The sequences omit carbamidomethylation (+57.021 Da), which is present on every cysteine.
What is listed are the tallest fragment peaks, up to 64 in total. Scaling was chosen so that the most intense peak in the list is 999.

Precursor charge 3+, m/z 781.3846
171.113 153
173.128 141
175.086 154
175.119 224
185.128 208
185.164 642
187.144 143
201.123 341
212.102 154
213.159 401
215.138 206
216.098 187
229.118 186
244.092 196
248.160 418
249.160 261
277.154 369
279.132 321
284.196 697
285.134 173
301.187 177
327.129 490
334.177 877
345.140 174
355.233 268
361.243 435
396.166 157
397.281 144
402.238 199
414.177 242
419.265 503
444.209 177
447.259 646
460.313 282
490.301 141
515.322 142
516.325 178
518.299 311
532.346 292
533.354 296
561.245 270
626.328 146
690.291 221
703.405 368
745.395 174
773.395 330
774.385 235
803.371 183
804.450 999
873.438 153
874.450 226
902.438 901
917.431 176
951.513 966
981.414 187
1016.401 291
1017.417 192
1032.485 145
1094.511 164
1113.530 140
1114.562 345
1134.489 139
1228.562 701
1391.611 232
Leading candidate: VLEFHFEPNDYFTNEVLTK
How sure: 0.99
Mass error: +2.3 ppm
Matched intensity: 45%
Species: Mus musculus
Neutral mass: 2341.132 Da
Cleavage: one end was not made by the enzyme
Stretches of unproven order: V1-L2, E3-H5, P8-N9, N14-E15, T18-K19
Peak labels: {"248.160": "y2", "361.243": "y3", "460.313": "y4", "703.405": "y6", "804.450": "y7", "951.513": "y8", "1114.562": "y9", "213.159": "b2", "626.328": "b5", "773.395": "b6", "902.438": "b7", "1113.530": "b9", "1228.562": "b10", "1391.611": "b11", "185.164": "a2", "327.129": "PND internal", "345.140": "TNE internal", "396.166": "EFH-H2O internal", "414.177": "EFH internal", "444.209": "TNEV internal", "561.245": "EFHF internal"}

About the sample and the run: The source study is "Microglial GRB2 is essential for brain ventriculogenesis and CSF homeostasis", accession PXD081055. The sample was sourced from Mus musculus. Sample conditions: material: whole brain; genotype: wild type (Grb2 fl/fl control). Protease: trypsin. Spectra were recorded on Q Exactive Plus using HCD fragmentation.